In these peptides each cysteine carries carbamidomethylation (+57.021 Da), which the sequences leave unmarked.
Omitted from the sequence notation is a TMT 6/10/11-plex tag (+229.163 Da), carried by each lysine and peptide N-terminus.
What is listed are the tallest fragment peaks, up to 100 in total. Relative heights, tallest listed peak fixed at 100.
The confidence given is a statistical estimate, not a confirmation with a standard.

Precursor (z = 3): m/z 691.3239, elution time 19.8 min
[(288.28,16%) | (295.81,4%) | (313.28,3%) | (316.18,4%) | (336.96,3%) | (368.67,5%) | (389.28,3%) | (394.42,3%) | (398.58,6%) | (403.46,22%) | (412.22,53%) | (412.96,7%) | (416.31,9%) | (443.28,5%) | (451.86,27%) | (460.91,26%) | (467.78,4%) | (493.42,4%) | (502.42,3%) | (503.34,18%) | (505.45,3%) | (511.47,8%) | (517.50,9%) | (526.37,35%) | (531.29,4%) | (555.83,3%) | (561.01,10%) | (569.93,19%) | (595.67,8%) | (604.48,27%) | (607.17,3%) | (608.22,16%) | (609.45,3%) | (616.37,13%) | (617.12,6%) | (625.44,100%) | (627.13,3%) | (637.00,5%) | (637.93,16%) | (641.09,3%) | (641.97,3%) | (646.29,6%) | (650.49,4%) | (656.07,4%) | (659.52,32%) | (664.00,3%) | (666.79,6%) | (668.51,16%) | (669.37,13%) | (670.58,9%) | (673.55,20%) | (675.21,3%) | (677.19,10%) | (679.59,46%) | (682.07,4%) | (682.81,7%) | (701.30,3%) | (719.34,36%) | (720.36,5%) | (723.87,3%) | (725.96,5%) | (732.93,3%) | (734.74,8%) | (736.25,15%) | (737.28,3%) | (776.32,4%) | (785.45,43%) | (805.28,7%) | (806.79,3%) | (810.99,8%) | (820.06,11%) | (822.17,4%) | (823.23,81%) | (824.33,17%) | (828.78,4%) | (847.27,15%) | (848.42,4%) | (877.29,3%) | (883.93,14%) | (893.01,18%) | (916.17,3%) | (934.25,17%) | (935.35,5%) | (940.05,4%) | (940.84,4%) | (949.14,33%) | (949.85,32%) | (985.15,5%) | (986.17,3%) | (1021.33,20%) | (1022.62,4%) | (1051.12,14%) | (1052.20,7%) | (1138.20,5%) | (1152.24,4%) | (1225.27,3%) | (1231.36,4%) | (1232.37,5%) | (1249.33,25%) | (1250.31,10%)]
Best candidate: SGSM(ox)QSPMSSQDTSQLR, 99%
Modifications: oxidation on M4 | Monoisotopic mass: 2070.9513 Da | Share of listed intensity explained: 59% | Backbone bonds with an ion: 12 of 16 | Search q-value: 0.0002 | Protein: von Willebrand factor A domain-containing protein 5A (VWA5A, O00534) | Protein positions: 289-305 | Protein's organism: Homo sapiens | Measured neutral mass: 2070.950 Da | Order not shown by the fragments: S1-M4, P7-M8
Fragment matches:
288.28,y2
416.31,y3
503.34,y4
719.34,y6
847.27,y7
934.25,y8
467.78,y8(2+)
1021.33,y9
511.47,y9(2+)
1249.33,y11
625.44,y11(2+)
732.93,y13(2+)
608.22,b4
736.25,b5
823.23,b6
412.22,b6(2+)
526.37,b8(2+)
569.93,b9(2+)
1225.27,b10
677.19,b11(2+)
734.74,b12(2+)
785.45,b13(2+)
893.01,b15(2+)
949.14,b16(2+)
616.37,y11-18(2+)
805.28,b6-18
883.93,b15-18(2+)
460.91,b3 or b7(2+)
668.51,y12(2+) or b11-18(2+)
720.36,y6 13C
737.28,b5 13C
824.33,b6 13C
848.42,y7 13C
935.35,y8 13C
1250.31,y11 13C

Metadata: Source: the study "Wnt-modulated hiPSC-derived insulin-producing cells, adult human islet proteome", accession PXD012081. Derived from Homo sapiens. Conditions of this sample: run type: fraction series; material: hiPSC-derived pancreatic endocrine cells and adult pancreatic islets (mixed in TMT pool); extract: basic pH reversed-phase peptide fraction. Proteins were proteolysed with trypsin. Fragmentation was carried out by CID, with Orbitrap Fusion as the instrument. MS2 resolution: low (0.5 m/z tolerance).